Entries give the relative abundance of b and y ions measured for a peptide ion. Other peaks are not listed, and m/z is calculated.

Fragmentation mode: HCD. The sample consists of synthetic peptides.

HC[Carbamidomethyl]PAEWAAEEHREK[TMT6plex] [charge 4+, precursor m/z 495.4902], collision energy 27
233.597/10 <b4^2>
298.097/160 <b2>
331.213/20 <y3^2>
352.859/20 <y6^3>
376.276/20 <y1>
376.538/100 <y7^3>
391.158/70 <b6^2>
395.150/20 <b3>
399.743/80 <y4^2>
400.217/110 <y8^3>
426.677/50 <b7^2>
462.244/100 <y9^3>
464.264/120 <y5^2>
466.187/110 <b4>
528.785/290 <y6^2>
561.288/40 <y12^3>
564.304/999 <y7^2>
595.229/400 <b5>
599.823/789 <y8^2>
692.862/250 <y9^2>
757.383/60 <y10^2>
781.309/100 <b6>
852.346/30 <b7>

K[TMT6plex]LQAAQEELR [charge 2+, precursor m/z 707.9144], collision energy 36
175.119/949 <y1>
288.203/999 <y2>
371.245/140 <b5^2>
417.246/300 <y3>
435.274/80 <b6^2>
471.349/320 <b2>
499.795/170 <b7^2>
599.408/300 <b3>
670.445/260 <b4>
741.482/500 <b5>
816.421/200 <y7>
869.541/280 <b6>
944.480/290 <y8>
998.583/330 <b7>
1057.564/150 <y9>
1127.626/509 <b8>

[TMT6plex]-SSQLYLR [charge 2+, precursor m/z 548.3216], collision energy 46
175.119/999 <y1>
288.203/120 <y2>
317.202/110 <b1>
404.234/230 <b2>
451.266/70 <y3>
532.293/889 <b3>
564.350/40 <y4>
645.377/340 <b4>
692.409/30 <y5>
779.441/60 <y6>
808.440/70 <b5>

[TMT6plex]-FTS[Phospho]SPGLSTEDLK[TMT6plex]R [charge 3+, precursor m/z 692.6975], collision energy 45
175.119/999 <y1>
266.692/30 <y2^2>
323.234/619 <y3^2>
377.239/549 <b1>
380.748/210 <y4^2>
445.269/30 <y5^2>
478.286/230 <b2>
495.793/40 <y6^2>
532.377/30 <y2>
539.309/50 <y7^2>
595.851/30 <y8^2>
624.361/100 <y9^2>
672.888/290 <y10^2>
760.488/60 <y4>
889.530/60 <y5>
990.578/70 <y6>
1077.610/130 <y7>
1190.694/50 <y8>
1247.716/70 <y9>
1344.768/120 <y10>

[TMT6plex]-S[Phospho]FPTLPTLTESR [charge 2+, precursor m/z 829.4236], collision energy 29
175.119/240 <y1>
262.151/719 <y2>
391.194/70 <y3>
397.169/999 <b1>
492.241/110 <y4>
544.237/170 <b2>
557.809/40 <y10^2>
605.325/70 <y5>
706.373/40 <y6>
742.337/50 <b4>
803.426/719 <y7>
855.422/230 <b5>
916.510/110 <y8>
1017.557/70 <y9>
1114.610/749 <y10>
1261.679/360 <y11>
1396.696/20 <b10>

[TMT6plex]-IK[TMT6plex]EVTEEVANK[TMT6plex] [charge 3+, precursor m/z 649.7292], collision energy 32
343.254/100 <b1>
350.760/40 <b2^2>
376.276/400 <y1>
415.281/260 <b3^2>
464.815/220 <b4^2>
515.339/250 <b5^2>
561.356/390 <y3>
579.860/270 <b6^2>
644.382/999 <b7^2>
660.424/190 <y4>
693.916/699 <b8^2>
729.434/390 <b9^2>
786.456/90 <b10^2>
789.467/130 <y5>
802.967/100 <y10^2>
829.555/20 <b3>
918.509/80 <y6>
928.623/30 <b4>
1019.557/120 <y7>
1029.671/30 <b5>
1118.625/40 <y8>
1158.714/20 <b6>
1247.668/20 <y9>
1287.756/40 <b7>
1386.824/40 <b8>
1457.862/20 <b9>

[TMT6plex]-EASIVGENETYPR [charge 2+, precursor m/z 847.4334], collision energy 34
175.119/190 <y1>
272.172/500 <y2>
359.213/999 <b1>
430.250/549 <b2>
435.235/200 <y3>
517.282/829 <b3>
536.283/689 <y4>
630.366/869 <b4>
665.325/80 <y5>
729.434/859 <b5>
779.368/450 <y6>
786.456/240 <b6>
908.411/80 <y7>
915.498/420 <b7>
965.432/549 <y8>
1029.541/140 <b8>
1064.501/470 <y9>
1158.584/240 <b9>
1177.585/180 <y10>
1259.632/140 <b10>
1264.617/270 <y11>
1335.654/330 <y12>
1422.695/70 <b11>

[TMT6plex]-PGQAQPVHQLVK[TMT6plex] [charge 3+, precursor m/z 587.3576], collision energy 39
376.276/829 <y1>
384.244/70 <b2>
427.276/250 <y5^2>
475.344/609 <y2>
512.303/509 <b3>
522.793/170 <b8^2>
525.337/50 <y7^2>
583.340/450 <b4>
586.822/440 <b9^2>
588.428/689 <y3>
643.364/50 <b10^2>
692.899/20 <b11^2>
711.399/999 <b5>
716.487/460 <y4>
808.451/100 <b6>
853.546/240 <y5>
907.520/400 <b7>
952.614/30 <y6>
1049.667/60 <y7>

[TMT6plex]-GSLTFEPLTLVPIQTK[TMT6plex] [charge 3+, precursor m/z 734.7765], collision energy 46
287.192/50 <b1>
374.224/170 <b2>
376.276/300 <y1>
477.323/290 <y2>
487.308/270 <b3>
588.355/709 <b4>
605.382/310 <y3>
718.466/90 <y4>
735.424/500 <b5>
815.519/370 <y5>
864.466/999 <b6>
914.587/20 <y6>
961.519/40 <b7>
1074.603/40 <b8>
1175.651/20 <b9>

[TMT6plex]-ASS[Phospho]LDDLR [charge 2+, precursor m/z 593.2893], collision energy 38
175.119/360 <y1>
288.203/999 <y2>
301.207/120 <b1>
388.239/50 <b2>
403.230/110 <y3>
518.257/10 <y4>
631.341/20 <y5>

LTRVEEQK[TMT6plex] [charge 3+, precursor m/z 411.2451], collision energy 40
186.124/20 <b3^2>
215.139/50 <b2>
371.240/200 <b3>
376.276/999 <y1>
470.309/40 <b4>
504.334/360 <y2>
509.298/40 <y6^2>
559.822/130 <y7^2>
599.351/160 <b5>
633.377/60 <y3>
728.394/60 <b6>
762.419/50 <y4>
861.488/50 <y5>